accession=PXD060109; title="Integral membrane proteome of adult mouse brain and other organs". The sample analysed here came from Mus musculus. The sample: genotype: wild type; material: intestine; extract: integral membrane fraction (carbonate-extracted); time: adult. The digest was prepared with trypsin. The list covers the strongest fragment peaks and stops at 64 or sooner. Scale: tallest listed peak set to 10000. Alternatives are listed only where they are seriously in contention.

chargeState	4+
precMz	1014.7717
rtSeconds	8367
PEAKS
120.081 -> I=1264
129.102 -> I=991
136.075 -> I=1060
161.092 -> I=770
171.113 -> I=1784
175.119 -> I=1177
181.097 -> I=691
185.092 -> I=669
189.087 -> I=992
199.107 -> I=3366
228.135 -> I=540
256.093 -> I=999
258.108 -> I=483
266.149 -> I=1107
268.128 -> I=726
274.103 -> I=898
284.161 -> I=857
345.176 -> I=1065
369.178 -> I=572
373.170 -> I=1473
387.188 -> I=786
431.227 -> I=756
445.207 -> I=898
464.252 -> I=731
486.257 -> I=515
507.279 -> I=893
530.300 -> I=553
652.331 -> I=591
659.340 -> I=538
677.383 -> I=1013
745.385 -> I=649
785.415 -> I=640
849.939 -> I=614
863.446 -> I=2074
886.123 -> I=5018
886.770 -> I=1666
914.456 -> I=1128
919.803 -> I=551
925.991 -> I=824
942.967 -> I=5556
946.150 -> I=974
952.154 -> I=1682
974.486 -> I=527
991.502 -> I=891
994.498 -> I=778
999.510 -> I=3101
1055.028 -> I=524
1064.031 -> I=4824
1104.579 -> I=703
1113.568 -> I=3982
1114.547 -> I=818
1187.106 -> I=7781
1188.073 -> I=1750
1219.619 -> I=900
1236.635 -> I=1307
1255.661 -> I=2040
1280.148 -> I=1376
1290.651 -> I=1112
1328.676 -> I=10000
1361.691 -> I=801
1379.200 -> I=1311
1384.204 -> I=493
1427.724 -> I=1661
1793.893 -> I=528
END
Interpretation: DTGVISVLTSGLDRESYPTYTLVVQAADLQGEGLSTTAK (confidence 0.90)
Modified residues: none | Calculated mass: 4055.0587 Da | Mass error: -0.2 ppm | Intensity explained: 19% | Bonds covered: 13 of 38 | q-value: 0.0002 | Source protein: Cadherin-1 (Cdh1, P09803) | Location: 324-362 | Protein's organism: Mus musculus | Neutral mass: 4055.058 Da | Residues whose order the peaks leave open: D1-G3, S6-Y17, P18-V24, G31-E32, G33-L34, S35-K39
Peak annotations: 129.10 y1-H2O; 136.08 immonium Y; 189.09 a2; 256.09 b3-H2O; 274.10 b3; 345.18 a4; 373.17 b4; 486.26 b5; 507.28 y5; 677.38 y7; 745.39 y15 2+; 863.45 y9; 974.49 y10-NH3; 991.50 y10; 1104.58 y11; 1219.62 y12; 1290.65 y13; 1361.69 y14; 1793.89 b17